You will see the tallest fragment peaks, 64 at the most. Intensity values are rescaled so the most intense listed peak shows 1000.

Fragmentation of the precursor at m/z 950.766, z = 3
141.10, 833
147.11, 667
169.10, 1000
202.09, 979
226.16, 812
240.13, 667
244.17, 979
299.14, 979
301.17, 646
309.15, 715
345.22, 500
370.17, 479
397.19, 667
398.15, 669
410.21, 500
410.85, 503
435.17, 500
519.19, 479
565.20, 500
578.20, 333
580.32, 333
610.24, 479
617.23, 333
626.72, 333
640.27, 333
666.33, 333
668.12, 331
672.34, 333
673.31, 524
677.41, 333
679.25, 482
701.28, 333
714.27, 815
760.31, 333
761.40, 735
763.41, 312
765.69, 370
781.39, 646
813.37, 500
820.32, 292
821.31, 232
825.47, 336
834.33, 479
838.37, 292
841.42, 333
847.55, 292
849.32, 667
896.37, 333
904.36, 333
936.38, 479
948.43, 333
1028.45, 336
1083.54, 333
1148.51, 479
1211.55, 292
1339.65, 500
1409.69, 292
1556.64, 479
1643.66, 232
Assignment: SNPAASTPANNSDDVAKENWDSSFTPK 90%
Chemical formula: C120H180N34O47 | Calculated mass: 2849.2740 Da | Backbone bonds with an ion: 7 of 26 | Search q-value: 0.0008 | From protein: ABC transporter domain-containing protein (cgR_2453, A0AB72VDM0) | Protein positions: 2-28 | Neutral mass: 2849.276 Da | Order taken from the database: S1-P3, A5-V15, A16-W20, D21-F24
Annotation: y1 147.11, y2 244.17, b3 299.14, y3 345.22, b4 370.17, y7 781.39, y12 1409.69

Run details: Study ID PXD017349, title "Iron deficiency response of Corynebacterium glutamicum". Taxonomy: Corynebacterium glutamicum ATCC 13032. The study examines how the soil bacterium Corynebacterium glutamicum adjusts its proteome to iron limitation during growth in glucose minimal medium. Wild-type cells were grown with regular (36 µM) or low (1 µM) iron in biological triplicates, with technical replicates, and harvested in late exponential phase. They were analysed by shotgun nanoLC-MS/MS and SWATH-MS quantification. Sample conditions: strain: ATCC 13032; genotype: wild type; material: cells; medium: glucose minimal medium; time: late exponential phase; treatment: regular iron; dose: 36 µM iron. Proteins were cut into peptides with trypsin. The peptides were measured on TripleTOF 6600.